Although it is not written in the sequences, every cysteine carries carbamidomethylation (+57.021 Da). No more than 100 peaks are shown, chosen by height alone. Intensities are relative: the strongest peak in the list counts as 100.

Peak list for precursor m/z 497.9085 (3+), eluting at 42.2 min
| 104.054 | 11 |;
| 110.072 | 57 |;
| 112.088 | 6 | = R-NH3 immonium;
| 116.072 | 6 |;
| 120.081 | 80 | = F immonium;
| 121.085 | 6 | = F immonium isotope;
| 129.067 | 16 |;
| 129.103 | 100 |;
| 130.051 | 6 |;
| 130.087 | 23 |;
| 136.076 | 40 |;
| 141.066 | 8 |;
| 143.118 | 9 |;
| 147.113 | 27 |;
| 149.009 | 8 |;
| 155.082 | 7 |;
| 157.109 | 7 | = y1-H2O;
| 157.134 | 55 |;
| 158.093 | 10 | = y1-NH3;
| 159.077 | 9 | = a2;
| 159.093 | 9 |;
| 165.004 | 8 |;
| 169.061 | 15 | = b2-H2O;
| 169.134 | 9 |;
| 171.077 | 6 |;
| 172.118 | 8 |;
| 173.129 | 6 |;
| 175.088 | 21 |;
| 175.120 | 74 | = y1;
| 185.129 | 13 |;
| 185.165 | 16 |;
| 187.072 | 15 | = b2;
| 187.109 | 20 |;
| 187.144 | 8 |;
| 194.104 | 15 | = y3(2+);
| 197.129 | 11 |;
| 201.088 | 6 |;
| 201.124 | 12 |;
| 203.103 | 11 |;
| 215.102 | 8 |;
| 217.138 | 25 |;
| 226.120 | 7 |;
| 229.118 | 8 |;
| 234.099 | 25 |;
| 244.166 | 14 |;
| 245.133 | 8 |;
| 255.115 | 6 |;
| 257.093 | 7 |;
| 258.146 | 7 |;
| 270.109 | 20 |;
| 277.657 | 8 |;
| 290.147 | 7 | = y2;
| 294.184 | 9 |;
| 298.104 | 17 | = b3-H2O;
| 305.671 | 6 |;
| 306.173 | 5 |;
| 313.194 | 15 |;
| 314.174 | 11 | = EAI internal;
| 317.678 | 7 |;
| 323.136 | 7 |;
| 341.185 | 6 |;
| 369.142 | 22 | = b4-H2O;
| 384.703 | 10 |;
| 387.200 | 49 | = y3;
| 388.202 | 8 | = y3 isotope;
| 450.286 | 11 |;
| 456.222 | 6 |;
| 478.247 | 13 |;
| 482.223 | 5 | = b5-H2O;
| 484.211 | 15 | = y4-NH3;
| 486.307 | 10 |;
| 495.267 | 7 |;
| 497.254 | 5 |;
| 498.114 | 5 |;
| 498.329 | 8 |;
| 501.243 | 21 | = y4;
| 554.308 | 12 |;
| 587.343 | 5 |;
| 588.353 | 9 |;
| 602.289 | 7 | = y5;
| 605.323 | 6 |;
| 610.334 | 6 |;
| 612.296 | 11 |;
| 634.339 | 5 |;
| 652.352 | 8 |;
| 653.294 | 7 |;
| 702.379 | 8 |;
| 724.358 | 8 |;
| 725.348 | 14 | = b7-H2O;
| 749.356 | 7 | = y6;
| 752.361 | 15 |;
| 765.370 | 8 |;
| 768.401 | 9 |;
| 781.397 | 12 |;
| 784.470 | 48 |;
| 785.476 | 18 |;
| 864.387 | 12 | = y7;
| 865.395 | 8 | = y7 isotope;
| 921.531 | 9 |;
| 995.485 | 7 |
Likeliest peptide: EGEAIKDFTNPDR [99%]
Elemental formula: C63H98N18O24 | Monoisotopic mass: 1490.7001 Da | Share of listed intensity explained: 30%

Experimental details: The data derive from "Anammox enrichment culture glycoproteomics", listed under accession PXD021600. Species listed for the study: Candidatus Kuenenia stuttgartensis and Candidatus Brocadia sapporoensis. The study characterises the surface-layer protein glycosylation of anammox bacteria, mainly Ca. Kuenenia stuttgartiensis, using a new untargeted glycoproteomics approach that bins glycan masses from high-resolution shotgun proteomics data. Enrichment culture biomass and a gel-isolated putative surface-layer protein of Ca. Brocadia sapporoensis were analysed. The sample: material: enrichment culture biomass. The peptides result from digestion with trypsin. Fragmentation was carried out by HCD, with Q Exactive as the instrument.